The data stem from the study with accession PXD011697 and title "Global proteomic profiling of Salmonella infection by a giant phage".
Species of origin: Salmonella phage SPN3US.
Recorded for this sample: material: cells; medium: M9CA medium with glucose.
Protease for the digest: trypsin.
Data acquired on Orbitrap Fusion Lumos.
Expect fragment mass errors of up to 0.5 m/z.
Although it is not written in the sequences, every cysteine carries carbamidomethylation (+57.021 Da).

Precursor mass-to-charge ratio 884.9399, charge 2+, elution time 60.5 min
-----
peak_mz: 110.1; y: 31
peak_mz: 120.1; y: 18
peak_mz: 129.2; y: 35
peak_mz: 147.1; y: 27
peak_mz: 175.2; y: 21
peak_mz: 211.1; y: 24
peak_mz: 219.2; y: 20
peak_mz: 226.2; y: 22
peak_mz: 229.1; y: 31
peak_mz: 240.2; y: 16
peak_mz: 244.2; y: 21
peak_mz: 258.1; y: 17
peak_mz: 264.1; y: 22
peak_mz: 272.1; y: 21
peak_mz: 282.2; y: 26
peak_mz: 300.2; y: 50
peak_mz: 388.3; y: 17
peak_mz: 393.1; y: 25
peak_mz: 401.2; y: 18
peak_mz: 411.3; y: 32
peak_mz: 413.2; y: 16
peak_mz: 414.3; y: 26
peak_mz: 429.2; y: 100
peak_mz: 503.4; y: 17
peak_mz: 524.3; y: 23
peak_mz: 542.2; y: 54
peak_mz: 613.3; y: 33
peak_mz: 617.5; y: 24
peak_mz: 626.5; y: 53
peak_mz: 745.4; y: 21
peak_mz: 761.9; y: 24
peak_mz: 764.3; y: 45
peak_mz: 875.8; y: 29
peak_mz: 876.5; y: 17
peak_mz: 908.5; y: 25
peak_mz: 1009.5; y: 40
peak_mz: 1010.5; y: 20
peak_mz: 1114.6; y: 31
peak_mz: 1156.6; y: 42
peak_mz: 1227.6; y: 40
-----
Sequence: [Acetyl]-EGAELAFTYQNDKLK
Est. probability: 80%
Precursor neutral mass: 1767.865 Da
Fragment matches: [(120.1, "imm. F"), (147.1, "y1"), (211.1, "b2-18"), (229.1, "b2"), (272.1, "a3"), (282.2, "b3-18"), (300.2, "b3"), (388.3, "y3"), (401.2, "a4"), (411.3, "b4-18"), (429.2, "b4"), (503.4, "y4"), (524.3, "b5-18"), (542.2, "b5"), (613.3, "b6"), (617.5, "y5"), (745.4, "y6"), (761.9, "y13-18(2+)"), (875.8, "precursor-18(2+)"), (908.5, "y7"), (1009.5, "y8"), (1010.5, "y8 isotope"), (1156.6, "y9"), (1227.6, "y10")]